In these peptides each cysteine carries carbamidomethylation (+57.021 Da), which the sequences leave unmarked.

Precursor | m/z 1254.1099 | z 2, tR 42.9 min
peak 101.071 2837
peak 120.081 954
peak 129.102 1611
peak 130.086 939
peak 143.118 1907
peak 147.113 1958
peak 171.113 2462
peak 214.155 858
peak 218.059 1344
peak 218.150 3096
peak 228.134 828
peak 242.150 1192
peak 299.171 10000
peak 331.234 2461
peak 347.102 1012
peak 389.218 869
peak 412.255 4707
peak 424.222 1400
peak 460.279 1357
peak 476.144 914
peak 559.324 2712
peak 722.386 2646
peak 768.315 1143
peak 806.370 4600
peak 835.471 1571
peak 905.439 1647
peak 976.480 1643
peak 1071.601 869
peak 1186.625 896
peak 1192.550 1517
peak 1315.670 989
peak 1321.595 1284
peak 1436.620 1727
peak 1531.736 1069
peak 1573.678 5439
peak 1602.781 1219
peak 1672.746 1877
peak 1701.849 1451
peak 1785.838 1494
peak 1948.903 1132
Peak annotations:
101.071	imm Q
120.081	imm F
129.102	y1-H2O
130.086	y1-NH3
143.118	a2
147.113	y1
171.113	b2
214.155	QL-CO internal
218.059	GC internal
218.150	y2
228.134	VQ internal
242.150	QL internal
299.171	b3
331.234	y3
347.102	GCE internal
389.218	QLF internal
412.255	b4
424.222	LFY internal
460.279	y4
476.144	GCEE internal
559.324	b5
722.386	b6
806.370	y7
835.471	b7
905.439	y8
976.480	y9
1071.601	b9
1186.625	b10
1192.550	y11
1315.670	b11
1321.595	y12
1436.620	y13
1531.736	b13
1573.678	y14
1602.781	b14
1672.746	y15
1701.849	b15
1785.838	y16
1948.903	y17
Possible identities:
#1 AVQLFYLVHDESEAVGCEELAK, secure, 99%
Modifications: only the fixed ones
Elemental formula: C111H171N27O37S
Monoisotopic mass: 2506.2050 Da
Error: +0.1 ppm
Matched intensity: 99%
Bonds covered: 17 of 21
Observed mass: 2506.205 Da

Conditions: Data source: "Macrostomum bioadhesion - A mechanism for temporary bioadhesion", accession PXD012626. The sample derives from Macrostomum lignano. The sample: strain: DV1; material: adhesive footprints. Digestion of the proteins employed trypsin. Instrument and fragmentation method: Q Exactive, HCD.